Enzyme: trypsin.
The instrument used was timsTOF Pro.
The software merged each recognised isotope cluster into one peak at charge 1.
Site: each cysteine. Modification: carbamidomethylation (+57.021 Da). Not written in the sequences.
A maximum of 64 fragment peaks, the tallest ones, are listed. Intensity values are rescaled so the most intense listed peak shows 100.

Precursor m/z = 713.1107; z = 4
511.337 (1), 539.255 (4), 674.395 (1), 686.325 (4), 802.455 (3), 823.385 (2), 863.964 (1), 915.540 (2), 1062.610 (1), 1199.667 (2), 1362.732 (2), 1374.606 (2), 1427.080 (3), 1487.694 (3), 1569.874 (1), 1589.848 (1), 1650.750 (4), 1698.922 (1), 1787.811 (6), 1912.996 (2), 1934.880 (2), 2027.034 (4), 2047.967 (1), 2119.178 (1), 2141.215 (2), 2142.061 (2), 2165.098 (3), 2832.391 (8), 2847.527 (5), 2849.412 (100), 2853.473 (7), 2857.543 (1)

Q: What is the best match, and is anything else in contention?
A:
  RLQLYQLFHYLNHWNHFGSGYR (high)

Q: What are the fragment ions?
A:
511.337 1 b4
539.255 4 y5
674.395 1 b5
686.325 4 y6
802.455 3 b6
823.385 2 y7
863.964 1 b13++
915.540 2 b7
1062.610 1 b8
1199.667 2 b9
1362.732 2 b10
1374.606 2 y11
1427.080 3 ?
1487.694 3 y12
1569.874 1 ?
1589.848 1 b12
1650.750 4 y13
1698.922 1 ?
1787.811 6 y14
1912.996 2 b14
1934.880 2 y15
2027.034 4 b15
2047.967 1 y16
2119.178 1 ?
2141.215 2 ?
2142.061 2 ?
2165.098 3 ?
2832.391 8 ?
2847.527 5 ?
2849.412 100 parent
2853.473 7 ?
2857.543 1 ?

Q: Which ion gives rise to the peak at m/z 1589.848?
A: mz=1589.848; ion=b12; description=the first 12 residues (RLQLYQLFHYLN), charge 1+

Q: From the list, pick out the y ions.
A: y5, y6, y7, y11, y12, y13, y14, y15 and y16.

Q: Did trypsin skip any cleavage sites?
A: n = 1; after R1.

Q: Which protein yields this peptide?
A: Ketosamine-3-kinase (Fn3krp, Q8K274), residues 276 to 297.